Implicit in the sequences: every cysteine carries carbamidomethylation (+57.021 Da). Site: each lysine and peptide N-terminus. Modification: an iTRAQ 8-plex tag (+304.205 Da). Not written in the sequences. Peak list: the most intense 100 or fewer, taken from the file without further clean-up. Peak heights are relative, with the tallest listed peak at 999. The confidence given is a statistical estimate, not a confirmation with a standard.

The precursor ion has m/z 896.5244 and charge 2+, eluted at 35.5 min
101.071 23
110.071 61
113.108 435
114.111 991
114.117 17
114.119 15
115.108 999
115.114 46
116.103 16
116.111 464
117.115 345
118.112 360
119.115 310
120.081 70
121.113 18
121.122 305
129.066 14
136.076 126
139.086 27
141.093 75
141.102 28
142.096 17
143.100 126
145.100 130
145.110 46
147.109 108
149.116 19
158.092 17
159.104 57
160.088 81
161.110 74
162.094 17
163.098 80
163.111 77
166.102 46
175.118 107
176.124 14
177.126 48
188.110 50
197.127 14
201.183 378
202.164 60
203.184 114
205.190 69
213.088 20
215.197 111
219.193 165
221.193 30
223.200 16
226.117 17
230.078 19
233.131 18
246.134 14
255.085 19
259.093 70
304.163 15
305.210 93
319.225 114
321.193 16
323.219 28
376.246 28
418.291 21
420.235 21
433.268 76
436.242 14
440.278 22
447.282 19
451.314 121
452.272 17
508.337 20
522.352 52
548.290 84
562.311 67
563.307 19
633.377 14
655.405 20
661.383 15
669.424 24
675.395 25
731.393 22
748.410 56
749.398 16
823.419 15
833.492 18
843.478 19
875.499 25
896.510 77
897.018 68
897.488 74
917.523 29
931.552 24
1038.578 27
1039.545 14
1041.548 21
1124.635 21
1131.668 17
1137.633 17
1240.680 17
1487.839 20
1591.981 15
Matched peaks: y1 +K 451.314; y2 +G 508.337; y3 +F 655.405; y5 +YV 917.523; b1 +Q 433.268; b2 +E 562.311; b3 +L 675.395; b5 +SI 875.499; b6 +Y 1038.578; b7 +V 1137.633; Imm-Q 101.071; Imm-Y 136.076; whole tag 305.210; reporter ion 113.108; reporter ion 114.111; reporter ion 114.117; reporter ion 114.119; reporter ion 115.108; reporter ion 115.114; reporter ion 116.103; reporter ion 116.111; reporter ion 117.115; reporter ion 118.112; reporter ion 119.115; reporter ion 121.113; reporter ion 121.122
Top hit: QELSIYVFGK
Posterior probability: 0.90
PTMs: only the fixed ones | Molecular formula: C70[13C]14H134N18[15N]2O22 | Error: -2.8 ppm | Cleavages seen: 8 of 9 | From protein: Gas vesicle protein C (gvpC, B0JPL0) | Protein positions: 203-212 | Protein's organism: Microcystis aeruginosa

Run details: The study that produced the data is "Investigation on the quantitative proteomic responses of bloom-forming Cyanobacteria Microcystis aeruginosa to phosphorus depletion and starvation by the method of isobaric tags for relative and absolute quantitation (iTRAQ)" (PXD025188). Taxon: Microcystis aeruginosa. The study asks how phosphorus limitation changes the proteome of the bloom-forming cyanobacterium Microcystis aeruginosa FACHB-905 and its microcystin production. Cultures were grown for 7 days at 5.4, 0.054 or 0 mg/L phosphorus, and biological replicates were combined in one 8-plex iTRAQ experiment. The runs are the 15 SCX fractions of that single labelled mixture. Experimental condition: strain: FACHB-905; material: cells; medium: BG-11 with varied phosphorus; time: 7 days; mixed conditions: phosphorus 5.4 mg/L (2 replicates), 0.054 mg/L (3 replicates), 0 mg/L (3 replicates); fraction: SCX fraction 10. Proteins were proteolysed with trypsin. The instrument in this experiment was Q Exactive HF; ions were fragmented by HCD.